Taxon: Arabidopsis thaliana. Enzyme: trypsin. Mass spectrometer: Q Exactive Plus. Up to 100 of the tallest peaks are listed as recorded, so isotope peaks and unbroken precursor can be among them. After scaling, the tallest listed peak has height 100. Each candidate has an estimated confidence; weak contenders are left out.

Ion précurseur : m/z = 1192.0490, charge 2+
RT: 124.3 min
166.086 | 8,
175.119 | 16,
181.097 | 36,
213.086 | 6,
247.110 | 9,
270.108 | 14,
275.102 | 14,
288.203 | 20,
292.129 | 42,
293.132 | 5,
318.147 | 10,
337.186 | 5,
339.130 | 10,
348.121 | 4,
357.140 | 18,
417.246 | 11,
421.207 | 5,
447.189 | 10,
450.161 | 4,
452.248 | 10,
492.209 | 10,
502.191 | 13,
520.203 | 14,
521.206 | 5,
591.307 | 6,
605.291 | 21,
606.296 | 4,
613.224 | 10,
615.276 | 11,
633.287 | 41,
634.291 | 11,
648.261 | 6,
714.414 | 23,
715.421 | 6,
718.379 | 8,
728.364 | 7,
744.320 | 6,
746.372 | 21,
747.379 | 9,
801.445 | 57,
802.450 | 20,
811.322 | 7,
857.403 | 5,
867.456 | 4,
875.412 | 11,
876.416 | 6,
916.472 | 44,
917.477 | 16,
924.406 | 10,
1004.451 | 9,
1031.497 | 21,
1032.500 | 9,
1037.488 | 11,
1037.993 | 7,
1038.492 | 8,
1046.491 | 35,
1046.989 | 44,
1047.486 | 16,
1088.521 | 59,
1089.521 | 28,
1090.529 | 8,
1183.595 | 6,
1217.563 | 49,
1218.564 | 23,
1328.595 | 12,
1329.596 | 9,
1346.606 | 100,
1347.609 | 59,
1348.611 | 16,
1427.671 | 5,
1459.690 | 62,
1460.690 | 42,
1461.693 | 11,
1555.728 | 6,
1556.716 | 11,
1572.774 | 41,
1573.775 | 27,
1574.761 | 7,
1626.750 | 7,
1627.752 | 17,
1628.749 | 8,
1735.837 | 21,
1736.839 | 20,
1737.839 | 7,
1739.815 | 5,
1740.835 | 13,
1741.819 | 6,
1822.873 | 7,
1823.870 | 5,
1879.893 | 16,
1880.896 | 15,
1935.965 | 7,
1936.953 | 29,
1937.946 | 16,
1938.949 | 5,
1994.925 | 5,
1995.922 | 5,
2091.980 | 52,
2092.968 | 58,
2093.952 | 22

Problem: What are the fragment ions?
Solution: 175.119 = y1 | 213.086 = internal PD | 270.108 = internal PDG | 275.102 = b2-NH3 | 288.203 = y2 | 292.129 = b2 | 293.132 = b2 M+1 | 357.140 = internal PDGS | 417.246 = y3 | 421.207 = internal GSYL | 520.203 = internal PDGSY | 521.206 = internal PDGSY M+1 | 633.287 = internal PDGSYL | 634.291 = internal PDGSYL M+1 | 648.261 = b6 | 714.414 = y6 | 715.421 = y6 M+1 | 801.445 = y7 | 802.450 = y7 M+1 | 811.322 = b7 | 916.472 = y8 | 917.477 = y8 M+1 | 924.406 = b8 | 1031.497 = y9 | 1032.500 = y9 M+1 | 1037.488 = b9 | 1038.492 = b9 M+1 | 1046.491 = y19^2+ | 1046.989 = y19^2+ M+1 | 1047.486 = y19^2+ M+2 | 1088.521 = y10 | 1089.521 = y10 M+1 | 1090.529 = y10 M+2 | 1217.563 = y11 | 1218.564 = y11 M+1 | 1328.595 = y12-H2O | 1329.596 = y12-H2O M+1 | 1346.606 = y12 | 1347.609 = y12 M+1 | 1348.611 = y12 M+2 | 1459.690 = y13 | 1460.690 = y13 M+1 | 1461.693 = y13 M+2 | 1572.774 = y14 | 1573.775 = y14 M+1 | 1735.837 = y15 | 1736.839 = y15 M+1 | 1737.839 = y15 M+2 | 1822.873 = y16 | 1823.870 = y16 M+1 | 1879.893 = y17 | 1880.896 = y17 M+1 | 1994.925 = y18 | 1995.922 = y18 M+1 | 2091.980 = y19 | 2092.968 = y19 M+1

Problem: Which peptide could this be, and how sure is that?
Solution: YQPDGSYLIEEGN(deam)DSPSLELR (high, 99%)

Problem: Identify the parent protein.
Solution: Methylcrotonoyl-CoA carboxylase subunit alpha, mitochondrial (MCCA, Q42523), residues 572 to 592 (shared; other genes: 2).

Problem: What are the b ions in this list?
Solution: b2, b6, b7, b8 and b9.

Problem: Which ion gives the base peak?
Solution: The peak at m/z 1346.606 belongs to y12, i.e. the last 12 residues (EEGNDSPSLELR), charge 1+.